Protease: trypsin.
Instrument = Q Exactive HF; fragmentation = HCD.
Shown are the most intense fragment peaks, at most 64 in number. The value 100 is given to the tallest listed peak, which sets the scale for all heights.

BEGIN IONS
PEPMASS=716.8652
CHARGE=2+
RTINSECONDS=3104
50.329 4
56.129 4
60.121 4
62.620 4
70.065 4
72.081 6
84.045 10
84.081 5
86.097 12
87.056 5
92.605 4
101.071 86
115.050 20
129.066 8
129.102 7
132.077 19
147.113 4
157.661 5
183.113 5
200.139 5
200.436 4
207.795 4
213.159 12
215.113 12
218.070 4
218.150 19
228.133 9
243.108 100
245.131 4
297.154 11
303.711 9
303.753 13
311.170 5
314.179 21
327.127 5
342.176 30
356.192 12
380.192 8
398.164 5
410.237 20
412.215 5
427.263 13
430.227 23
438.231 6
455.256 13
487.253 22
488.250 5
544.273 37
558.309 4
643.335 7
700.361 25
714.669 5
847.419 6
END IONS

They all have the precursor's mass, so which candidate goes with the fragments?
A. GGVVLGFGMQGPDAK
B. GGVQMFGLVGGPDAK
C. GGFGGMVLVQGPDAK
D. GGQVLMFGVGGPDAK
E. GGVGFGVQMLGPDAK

D fits best. Matching b and y ions: 5 for A, 8 for B, 5 for C, 12 for D and 5 for E.

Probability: 0.99
Peak identities: 70.065 immonium P; 72.081 immonium V; 84.045 immonium Q-NH3; 84.081 immonium K-NH3; 86.097 immonium L/I; 87.056 a2; 101.071 immonium Q; 115.050 b2; 129.102 y1-H2O; 147.113 y1; 200.139 y2-H2O; 213.159 internal VL; 215.113 a3; 218.150 y2; 228.133 internal QV; 243.108 b3; 245.131 internal LM; 311.170 internal VGGP; 314.179 a4; 327.127 internal GGPD; 342.176 b4; 412.215 y4-H2O; 427.263 a5; 430.227 y4; 438.231 b5-NH3; 455.256 b5; 487.253 y5; 544.273 y6; 643.335 y7; 700.361 y8; 847.419 y9